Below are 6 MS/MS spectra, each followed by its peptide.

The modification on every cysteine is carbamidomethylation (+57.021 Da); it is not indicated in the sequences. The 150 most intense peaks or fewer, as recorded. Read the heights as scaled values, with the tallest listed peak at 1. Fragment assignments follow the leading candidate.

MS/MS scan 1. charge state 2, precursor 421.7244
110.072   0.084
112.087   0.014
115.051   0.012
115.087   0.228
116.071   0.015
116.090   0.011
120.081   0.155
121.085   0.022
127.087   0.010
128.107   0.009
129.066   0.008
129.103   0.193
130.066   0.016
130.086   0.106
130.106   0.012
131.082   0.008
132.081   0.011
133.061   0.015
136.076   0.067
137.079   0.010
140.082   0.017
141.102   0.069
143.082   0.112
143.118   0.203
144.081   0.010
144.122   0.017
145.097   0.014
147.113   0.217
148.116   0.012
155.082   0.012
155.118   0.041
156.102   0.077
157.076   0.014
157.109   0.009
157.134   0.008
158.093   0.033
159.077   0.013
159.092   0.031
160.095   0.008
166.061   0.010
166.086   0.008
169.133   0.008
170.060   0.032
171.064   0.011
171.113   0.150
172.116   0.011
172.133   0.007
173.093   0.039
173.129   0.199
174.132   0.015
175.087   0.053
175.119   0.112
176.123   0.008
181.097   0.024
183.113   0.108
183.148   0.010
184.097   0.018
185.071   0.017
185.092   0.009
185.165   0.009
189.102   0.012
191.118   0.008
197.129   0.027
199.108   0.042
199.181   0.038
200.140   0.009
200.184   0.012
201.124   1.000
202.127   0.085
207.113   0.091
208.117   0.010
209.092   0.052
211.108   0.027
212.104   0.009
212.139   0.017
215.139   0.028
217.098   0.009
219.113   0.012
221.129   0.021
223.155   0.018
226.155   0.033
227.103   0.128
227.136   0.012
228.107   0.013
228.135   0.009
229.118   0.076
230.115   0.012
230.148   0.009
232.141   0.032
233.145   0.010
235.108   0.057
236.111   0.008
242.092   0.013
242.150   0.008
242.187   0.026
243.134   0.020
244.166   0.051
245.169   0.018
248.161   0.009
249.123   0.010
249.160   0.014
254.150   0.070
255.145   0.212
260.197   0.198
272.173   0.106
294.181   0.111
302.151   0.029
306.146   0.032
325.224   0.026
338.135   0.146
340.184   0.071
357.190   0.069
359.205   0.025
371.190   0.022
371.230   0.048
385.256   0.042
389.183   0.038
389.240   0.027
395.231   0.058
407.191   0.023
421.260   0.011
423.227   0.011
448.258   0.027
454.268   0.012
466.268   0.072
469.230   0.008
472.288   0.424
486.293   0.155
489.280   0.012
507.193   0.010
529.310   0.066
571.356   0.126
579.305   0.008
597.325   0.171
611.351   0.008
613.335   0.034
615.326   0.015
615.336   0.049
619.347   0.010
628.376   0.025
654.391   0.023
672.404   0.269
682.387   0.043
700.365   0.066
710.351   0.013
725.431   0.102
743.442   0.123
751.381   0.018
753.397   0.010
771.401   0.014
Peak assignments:
| m/z | ion |
|---|---|
| 147.113 | y1 +K |
| 294.181 | y2 +F |
| 395.231 | y3 +T |
| 466.268 | y4 +A |
| 613.335 | y5 +F |
| 700.365 | y6 +S |
| 771.401 | y7 +A |
| 143.082 | b2 +AA |
| 230.115 | b3 +S |
| 129.103 | y1-H2O |
| 130.086 | y1-NH3 |
| 448.258 | y4-H2O |
| 753.397 | y7-H2O |
| 212.104 | b3-H2O |
| 115.087 | a2 |
| 120.081 | immonium F |
| 116.090 | a2 iso1 |
| 121.085 | immonium F iso1 |
| 130.106 | y1-H2O iso1 |
| 148.116 | y1 iso1 |
Likeliest peptide: AASFATFK
Assignment confidence: confident, 98%
Formula: C40H59N9O11
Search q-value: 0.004
Specificity: one end was not made by the enzyme

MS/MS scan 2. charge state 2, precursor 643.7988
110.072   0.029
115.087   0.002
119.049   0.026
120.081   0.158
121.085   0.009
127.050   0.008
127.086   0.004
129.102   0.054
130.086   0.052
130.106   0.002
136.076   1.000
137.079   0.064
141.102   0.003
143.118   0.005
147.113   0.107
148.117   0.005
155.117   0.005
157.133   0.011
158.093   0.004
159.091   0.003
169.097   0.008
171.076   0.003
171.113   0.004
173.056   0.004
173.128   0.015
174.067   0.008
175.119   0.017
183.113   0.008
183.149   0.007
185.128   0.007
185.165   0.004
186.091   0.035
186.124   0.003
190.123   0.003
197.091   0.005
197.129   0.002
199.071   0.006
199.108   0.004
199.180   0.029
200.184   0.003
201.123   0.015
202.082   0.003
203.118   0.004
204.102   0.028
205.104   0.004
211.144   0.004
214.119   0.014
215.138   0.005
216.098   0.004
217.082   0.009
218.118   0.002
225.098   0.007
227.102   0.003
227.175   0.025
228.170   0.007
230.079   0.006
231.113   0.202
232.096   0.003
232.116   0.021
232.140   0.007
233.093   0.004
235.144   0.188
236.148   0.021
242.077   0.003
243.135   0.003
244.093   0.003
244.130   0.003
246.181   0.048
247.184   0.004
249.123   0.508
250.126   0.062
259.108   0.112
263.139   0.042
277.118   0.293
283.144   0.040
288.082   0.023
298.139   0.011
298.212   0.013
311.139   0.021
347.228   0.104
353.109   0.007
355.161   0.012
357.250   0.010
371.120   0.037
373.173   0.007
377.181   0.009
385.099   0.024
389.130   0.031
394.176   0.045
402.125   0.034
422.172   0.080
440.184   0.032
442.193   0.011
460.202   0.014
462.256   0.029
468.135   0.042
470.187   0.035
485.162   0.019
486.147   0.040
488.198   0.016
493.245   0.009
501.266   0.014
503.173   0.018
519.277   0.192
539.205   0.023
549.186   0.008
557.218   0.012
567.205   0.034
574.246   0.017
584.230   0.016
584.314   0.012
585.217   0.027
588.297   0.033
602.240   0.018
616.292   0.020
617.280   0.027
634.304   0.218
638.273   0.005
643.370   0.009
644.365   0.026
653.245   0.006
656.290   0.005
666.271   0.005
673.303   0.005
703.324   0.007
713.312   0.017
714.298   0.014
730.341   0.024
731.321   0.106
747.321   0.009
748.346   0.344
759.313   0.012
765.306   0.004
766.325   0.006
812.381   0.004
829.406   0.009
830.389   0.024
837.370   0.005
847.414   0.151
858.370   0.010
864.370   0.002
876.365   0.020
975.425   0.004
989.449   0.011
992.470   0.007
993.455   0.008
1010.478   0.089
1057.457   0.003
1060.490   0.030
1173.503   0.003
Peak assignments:
| m/z | ion |
|---|---|
| 147.113 | y1 +K |
| 246.181 | y2 +V |
| 347.228 | y3 +T |
| 462.256 | y4 +D |
| 519.277 | y5 +G |
| 634.304 | y6 +N(deam) |
| 748.346 | y7 +N |
| 847.414 | y8 +V |
| 1010.478 | y9 +Y |
| 277.118 | b2 +EF |
| 440.184 | b3 +Y |
| 129.102 | y1-H2O |
| 130.086 | y1-NH3 |
| 228.170 | y2-H2O |
| 501.266 | y5-H2O |
| 616.292 | y6-H2O |
| 617.280 | y6-NH3 |
| 730.341 | y7-H2O |
| 731.321 | y7-NH3 |
| 829.406 | y8-H2O |
| 830.389 | y8-NH3 |
| 992.470 | y9-H2O |
| 993.455 | y9-NH3 |
| 259.108 | b2-H2O |
| 422.172 | b3-H2O |
| 249.123 | a2 |
| 173.056 | internal-N(deam)G |
| 173.128 | internal-TV-CO |
| 183.113 | internal-TV-H2O |
| 186.124 | internal-VN-CO |
| 199.071 | internal-DT-H2O |
| 201.123 | internal-TV |
| 202.082 | internal-NN(deam)-CO |
| 214.119 | internal-VN |
| 217.082 | internal-DT |
| 230.079 | internal-NN(deam) |
| 235.144 | internal-YV-CO |
| 263.139 | internal-YV |
| 283.144 | internal-FY-CO |
| 288.082 | internal-N(deam)GD |
| 311.139 | internal-FY |
| 373.173 | internal-GDTV |
| 377.181 | internal-YVN |
| 389.130 | internal-N(deam)GDT |
| 402.125 | internal-NN(deam)GD |
| 120.081 | immonium F |
| 136.076 | immonium Y |
| 121.085 | immonium F iso1 |
| 130.106 | y1-H2O iso1 |
| 137.079 | immonium Y iso1 |
| 148.117 | y1 iso1 |
| 236.148 | internal-YV-CO iso1 |
| 247.184 | y2 iso1 |
| 250.126 | a2 iso1 |
Likeliest peptide: EFYVNN(deam)GDTVK
Assignment confidence: confident, 99%
Formula: C57H83N13O21
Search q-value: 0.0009

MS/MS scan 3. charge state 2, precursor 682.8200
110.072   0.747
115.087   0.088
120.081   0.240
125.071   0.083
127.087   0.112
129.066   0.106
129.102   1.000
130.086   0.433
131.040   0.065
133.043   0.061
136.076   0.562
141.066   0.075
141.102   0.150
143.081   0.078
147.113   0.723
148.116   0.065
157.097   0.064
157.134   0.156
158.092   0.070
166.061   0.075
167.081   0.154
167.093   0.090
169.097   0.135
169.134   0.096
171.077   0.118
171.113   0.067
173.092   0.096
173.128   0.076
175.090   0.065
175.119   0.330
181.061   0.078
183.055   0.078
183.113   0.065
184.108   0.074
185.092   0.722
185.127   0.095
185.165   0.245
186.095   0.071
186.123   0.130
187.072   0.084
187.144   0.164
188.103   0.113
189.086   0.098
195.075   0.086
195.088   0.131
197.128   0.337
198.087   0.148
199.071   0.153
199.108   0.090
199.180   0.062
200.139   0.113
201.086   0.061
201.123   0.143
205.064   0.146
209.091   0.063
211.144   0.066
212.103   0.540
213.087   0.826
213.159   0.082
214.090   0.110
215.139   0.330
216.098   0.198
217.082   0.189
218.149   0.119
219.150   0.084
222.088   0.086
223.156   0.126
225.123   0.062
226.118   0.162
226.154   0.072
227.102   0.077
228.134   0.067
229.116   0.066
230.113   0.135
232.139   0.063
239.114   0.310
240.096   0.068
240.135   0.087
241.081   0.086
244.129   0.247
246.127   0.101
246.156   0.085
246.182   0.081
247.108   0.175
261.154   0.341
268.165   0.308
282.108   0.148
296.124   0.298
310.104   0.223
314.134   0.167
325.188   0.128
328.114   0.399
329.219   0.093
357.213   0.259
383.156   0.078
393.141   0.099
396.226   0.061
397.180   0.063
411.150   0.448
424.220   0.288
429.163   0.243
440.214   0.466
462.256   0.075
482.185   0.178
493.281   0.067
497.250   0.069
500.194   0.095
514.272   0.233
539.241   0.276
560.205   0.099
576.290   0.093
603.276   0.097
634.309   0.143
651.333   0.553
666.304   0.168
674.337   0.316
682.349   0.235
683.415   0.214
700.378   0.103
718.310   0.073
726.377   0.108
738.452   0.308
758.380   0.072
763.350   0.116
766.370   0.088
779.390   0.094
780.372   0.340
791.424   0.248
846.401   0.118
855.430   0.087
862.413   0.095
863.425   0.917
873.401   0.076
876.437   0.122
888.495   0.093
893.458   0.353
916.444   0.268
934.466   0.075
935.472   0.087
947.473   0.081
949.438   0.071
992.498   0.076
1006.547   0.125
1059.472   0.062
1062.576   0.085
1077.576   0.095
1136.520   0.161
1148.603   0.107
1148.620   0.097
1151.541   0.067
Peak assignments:
| m/z | ion |
|---|---|
| 147.113 | y1 +K |
| 261.154 | y2 +N |
| 424.220 | y3 +Y |
| 539.241 | y4 +D |
| 766.370 | y6 +NI |
| 863.425 | y7 +P |
| 934.466 | y8 +A |
| 213.087 | b2 +DP |
| 328.114 | b3 +D |
| 429.163 | b4 +T |
| 500.194 | b5 +A |
| 129.102 | y1-H2O |
| 130.086 | y1-NH3 |
| 244.129 | y2-NH3 |
| 634.309 | y5-H2O |
| 846.401 | y7-NH3 |
| 916.444 | y8-H2O |
| 195.075 | b2-H2O |
| 310.104 | b3-H2O |
| 411.150 | b4-H2O |
| 482.185 | b5-H2O |
| 185.092 | a2 |
| 296.124 | internal-PDT-H2O |
| 314.134 | internal-PDT |
| 325.188 | internal-PNI |
| 393.141 | internal-DYN |
| 396.226 | internal-APNI |
| 440.214 | internal-PNID |
| 603.276 | internal-PNIDY |
| 136.076 | immonium Y |
| 148.116 | y1 iso1 |
| 186.095 | a2 iso1 |
| 214.090 | b2 iso1 |
| 935.472 | y8 iso1 |
Likeliest peptide: DPDTAPNIDYNK at M+2
Assignment confidence: probable, 90%
Formula: C58H87N15O23
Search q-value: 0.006

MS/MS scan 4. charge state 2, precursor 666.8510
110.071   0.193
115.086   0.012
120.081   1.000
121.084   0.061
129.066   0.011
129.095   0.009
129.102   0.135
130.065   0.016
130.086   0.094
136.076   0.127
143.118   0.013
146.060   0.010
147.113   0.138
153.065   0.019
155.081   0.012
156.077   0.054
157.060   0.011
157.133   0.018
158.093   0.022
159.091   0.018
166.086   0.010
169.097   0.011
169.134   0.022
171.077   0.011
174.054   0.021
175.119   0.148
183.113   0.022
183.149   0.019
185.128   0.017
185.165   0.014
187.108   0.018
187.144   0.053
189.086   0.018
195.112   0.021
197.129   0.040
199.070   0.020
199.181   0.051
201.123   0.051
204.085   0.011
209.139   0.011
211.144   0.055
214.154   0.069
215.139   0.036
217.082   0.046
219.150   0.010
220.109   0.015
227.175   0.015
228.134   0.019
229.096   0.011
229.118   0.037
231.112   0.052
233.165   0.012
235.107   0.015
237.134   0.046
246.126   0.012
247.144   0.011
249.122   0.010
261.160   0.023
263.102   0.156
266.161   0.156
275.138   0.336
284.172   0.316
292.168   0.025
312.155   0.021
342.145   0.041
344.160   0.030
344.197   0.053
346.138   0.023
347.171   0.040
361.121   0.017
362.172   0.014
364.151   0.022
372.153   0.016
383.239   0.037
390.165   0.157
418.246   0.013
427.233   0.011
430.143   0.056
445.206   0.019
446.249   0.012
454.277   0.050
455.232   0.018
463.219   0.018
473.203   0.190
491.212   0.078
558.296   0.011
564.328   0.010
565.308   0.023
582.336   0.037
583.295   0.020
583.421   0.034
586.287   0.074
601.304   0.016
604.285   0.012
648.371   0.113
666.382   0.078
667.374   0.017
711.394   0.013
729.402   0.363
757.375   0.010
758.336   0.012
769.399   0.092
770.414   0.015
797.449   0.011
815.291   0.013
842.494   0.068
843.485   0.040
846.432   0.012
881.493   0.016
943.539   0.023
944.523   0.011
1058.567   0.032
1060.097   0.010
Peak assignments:
| m/z | ion |
|---|---|
| 147.113 | y1 +K |
| 284.172 | y2 +H |
| 383.239 | y3 +V |
| 454.277 | y4 +A |
| 582.336 | y5 +Q |
| 729.402 | y6 +F |
| 842.494 | y7 +I |
| 943.539 | y8 +T |
| 1058.567 | y9 +D |
| 275.138 | b2 +(fo)-VF |
| 390.165 | b3 +D |
| 491.212 | b4 +T |
| 129.102 | y1-H2O |
| 130.086 | y1-NH3 |
| 266.161 | y2-H2O |
| 565.308 | y5-NH3 |
| 372.153 | b3-H2O |
| 473.203 | b4-H2O |
| 586.287 | b5-H2O |
| 247.144 | a2 |
| 362.172 | a3 |
| 463.219 | a4 |
| 187.144 | internal-TI-CO |
| 189.086 | internal-DT-CO |
| 197.129 | internal-TI-H2O |
| 199.070 | internal-DT-H2O |
| 209.139 | internal-VH-CO |
| 215.139 | internal-TI |
| 217.082 | internal-DT |
| 233.165 | internal-IF-CO |
| 235.107 | internal-FD-CO |
| 237.134 | internal-VH |
| 261.160 | internal-IF |
| 263.102 | internal-FD |
| 346.138 | internal-FDT-H2O |
| 347.171 | internal-FQA |
| 364.151 | internal-FDT |
| 110.071 | immonium H |
| 120.081 | immonium F |
| 121.084 | immonium F iso1 |
Likeliest peptide: (fo)-VFDTIFQAVHK
Assignment confidence: probable, 90%
Formula: C63H93N15O17
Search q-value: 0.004

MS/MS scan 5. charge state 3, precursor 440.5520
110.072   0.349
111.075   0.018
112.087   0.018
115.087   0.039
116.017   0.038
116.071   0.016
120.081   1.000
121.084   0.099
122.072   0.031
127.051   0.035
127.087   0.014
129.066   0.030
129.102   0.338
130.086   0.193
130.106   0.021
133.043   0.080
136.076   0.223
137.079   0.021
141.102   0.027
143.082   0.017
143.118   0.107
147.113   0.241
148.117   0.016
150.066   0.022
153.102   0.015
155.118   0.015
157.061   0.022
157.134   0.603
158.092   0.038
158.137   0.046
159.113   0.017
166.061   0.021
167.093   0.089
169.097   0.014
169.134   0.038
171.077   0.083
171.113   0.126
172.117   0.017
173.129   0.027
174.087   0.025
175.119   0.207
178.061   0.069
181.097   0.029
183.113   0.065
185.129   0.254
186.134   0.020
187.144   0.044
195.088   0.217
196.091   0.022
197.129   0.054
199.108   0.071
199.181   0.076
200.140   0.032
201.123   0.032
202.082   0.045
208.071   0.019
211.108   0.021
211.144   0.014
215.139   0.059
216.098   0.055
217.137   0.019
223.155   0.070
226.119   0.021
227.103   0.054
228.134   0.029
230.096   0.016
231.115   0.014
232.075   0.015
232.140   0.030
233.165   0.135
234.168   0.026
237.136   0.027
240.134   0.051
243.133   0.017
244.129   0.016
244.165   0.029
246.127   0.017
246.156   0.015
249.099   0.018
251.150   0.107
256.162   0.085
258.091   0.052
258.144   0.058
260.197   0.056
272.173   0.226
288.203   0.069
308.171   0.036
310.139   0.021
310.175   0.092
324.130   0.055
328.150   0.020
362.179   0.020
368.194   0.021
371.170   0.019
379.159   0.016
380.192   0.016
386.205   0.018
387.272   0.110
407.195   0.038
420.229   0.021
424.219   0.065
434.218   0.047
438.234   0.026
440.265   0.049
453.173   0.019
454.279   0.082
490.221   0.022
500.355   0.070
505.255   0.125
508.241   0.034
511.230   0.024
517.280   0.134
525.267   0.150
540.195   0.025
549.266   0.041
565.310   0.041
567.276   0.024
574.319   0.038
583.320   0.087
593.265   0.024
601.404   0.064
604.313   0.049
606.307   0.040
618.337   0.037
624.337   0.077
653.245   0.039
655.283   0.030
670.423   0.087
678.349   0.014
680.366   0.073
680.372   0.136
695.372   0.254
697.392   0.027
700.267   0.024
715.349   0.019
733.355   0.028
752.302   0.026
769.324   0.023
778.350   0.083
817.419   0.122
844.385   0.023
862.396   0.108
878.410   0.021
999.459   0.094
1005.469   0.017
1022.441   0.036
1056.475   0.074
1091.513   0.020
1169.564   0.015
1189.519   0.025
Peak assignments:
| m/z | ion |
|---|---|
| 147.113 | y1 +K |
| 260.197 | y2 +L |
| 420.229 | y3 +C |
| 517.280 | y4 +P |
| 604.313 | y5 +S |
| 733.355 | y6 +E |
| 862.396 | y7 +E |
| 999.459 | y8 +H |
| 1056.475 | y9 +G |
| 1169.564 | y10 +I |
| 129.102 | y1-H2O |
| 130.086 | y1-NH3 |
| 715.349 | y6-H2O |
| 844.385 | y7-H2O |
| 233.165 | a2 |
| 308.171 | internal-IGH |
| 324.130 | internal-GHE |
| 453.173 | internal-GHEE |
| 110.072 | immonium H |
| 120.081 | immonium F |
| 133.043 | immonium C(cam) |
| 111.075 | immonium H iso1 |
| 121.084 | immonium F iso1 |
| 130.106 | y1-H2O iso1 |
| 148.117 | y1 iso1 |
| 234.168 | a2 iso1 |
Likeliest peptide: FIGHEESPCLK at M+3
Assignment confidence: confident, 99%
Formula: C58H89N15O18S

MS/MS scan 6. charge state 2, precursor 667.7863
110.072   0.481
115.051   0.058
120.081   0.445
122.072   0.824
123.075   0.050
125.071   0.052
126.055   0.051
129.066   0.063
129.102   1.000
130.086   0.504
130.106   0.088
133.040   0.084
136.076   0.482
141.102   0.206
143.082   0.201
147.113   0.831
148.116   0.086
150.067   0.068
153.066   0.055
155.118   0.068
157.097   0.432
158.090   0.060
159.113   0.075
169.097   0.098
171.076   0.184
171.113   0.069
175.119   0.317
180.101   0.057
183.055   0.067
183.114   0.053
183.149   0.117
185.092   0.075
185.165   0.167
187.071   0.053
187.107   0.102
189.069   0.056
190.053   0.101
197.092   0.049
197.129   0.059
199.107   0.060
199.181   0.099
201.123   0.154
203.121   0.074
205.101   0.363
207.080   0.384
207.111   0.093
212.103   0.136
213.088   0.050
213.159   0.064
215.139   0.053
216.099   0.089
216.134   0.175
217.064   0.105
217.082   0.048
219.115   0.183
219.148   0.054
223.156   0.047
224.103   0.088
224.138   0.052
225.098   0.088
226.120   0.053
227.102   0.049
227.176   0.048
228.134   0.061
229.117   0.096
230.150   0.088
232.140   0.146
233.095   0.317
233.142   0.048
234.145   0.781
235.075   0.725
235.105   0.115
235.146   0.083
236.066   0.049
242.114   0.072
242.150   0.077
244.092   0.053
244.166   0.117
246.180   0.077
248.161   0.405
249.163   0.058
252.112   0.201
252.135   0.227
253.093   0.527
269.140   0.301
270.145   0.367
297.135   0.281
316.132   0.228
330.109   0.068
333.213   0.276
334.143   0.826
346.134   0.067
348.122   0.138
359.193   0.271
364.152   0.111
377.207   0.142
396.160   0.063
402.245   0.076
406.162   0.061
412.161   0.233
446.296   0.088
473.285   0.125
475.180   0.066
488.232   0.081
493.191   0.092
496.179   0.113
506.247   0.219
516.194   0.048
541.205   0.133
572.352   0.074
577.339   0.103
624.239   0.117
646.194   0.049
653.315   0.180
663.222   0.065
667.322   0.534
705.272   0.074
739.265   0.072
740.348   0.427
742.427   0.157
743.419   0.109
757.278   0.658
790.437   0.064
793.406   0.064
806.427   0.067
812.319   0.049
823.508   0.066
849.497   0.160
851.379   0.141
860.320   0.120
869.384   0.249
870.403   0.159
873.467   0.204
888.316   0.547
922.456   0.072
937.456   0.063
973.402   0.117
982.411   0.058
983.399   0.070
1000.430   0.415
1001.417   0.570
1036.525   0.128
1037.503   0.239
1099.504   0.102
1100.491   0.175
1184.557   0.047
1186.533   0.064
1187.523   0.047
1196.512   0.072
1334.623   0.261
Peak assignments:
| m/z | ion |
|---|---|
| 147.113 | y1 +K |
| 248.161 | y2 +T |
| 377.207 | y3 +E |
| 506.247 | y4 +E |
| 653.315 | y5 +F |
| 740.348 | y6 +S |
| 869.384 | y7 +E |
| 1000.430 | y8 +M |
| 1099.504 | y9 +V |
| 1186.533 | y10 +S |
| 235.075 | b2 +M(ox)S |
| 334.143 | b3 +V |
| 129.102 | y1-H2O |
| 130.086 | y1-NH3 |
| 230.150 | y2-H2O |
| 359.193 | y3-H2O |
| 488.232 | y4-H2O |
| 851.379 | y7-H2O |
| 982.411 | y8-H2O |
| 983.399 | y8-NH3 |
| 171.076 | b2-CH4SO |
| 217.064 | b2-H2O |
| 270.145 | b3-CH4SO |
| 316.132 | b3-H2O |
| 207.080 | a2 |
| 348.122 | internal-MES |
| 364.152 | internal-ESF |
| 406.162 | internal-FEE |
| 493.191 | internal-ESFE |
| 120.081 | immonium F |
| 130.106 | y1-H2O iso1 |
| 148.116 | y1 iso1 |
| 249.163 | y2 iso1 |
Likeliest peptide: M(ox)SVMESFEETK at M+1
Assignment confidence: confident, 99%
Formula: C55H88N12O22S2
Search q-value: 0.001

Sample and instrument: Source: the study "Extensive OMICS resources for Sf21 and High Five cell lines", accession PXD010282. Organisms in this study: Spodoptera frugiperda and Trichoplusia ni. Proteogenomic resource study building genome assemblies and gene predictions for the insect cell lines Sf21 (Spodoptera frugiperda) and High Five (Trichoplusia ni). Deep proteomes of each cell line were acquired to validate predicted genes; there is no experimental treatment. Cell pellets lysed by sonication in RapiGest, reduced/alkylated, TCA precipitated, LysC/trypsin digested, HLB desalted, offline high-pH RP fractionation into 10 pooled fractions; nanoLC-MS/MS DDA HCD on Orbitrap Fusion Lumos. Peptides were generated by digestion with trypsin. These are deconvoluted peaks, so an ion of higher charge, the precursor included, can appear at its 1+ m/z.